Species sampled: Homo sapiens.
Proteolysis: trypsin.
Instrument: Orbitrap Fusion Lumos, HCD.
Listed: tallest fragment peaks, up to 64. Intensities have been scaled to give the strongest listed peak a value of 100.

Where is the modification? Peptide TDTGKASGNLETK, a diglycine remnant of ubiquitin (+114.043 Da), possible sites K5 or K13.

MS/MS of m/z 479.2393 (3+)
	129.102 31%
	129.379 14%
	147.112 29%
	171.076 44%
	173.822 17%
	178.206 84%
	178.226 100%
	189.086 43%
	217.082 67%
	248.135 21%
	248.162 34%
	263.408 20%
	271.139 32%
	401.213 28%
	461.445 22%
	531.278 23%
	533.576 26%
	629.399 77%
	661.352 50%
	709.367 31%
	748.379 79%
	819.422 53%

The position is K5, as in TDTGK(gg)ASGNLETK. The ion evidence from y6 at 661.352, y7 at 748.379 and y8 at 819.422 matches a modified K5 and not a modification on K13.

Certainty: high
Annotation: 147.112 y1, 248.162 y2, 661.352 y6, 748.379 y7, 819.422 y8, 531.278 y9^2+, 217.082 b2, 129.102 y1-H2O, 401.213 y8-H2O^2+, 189.086 a2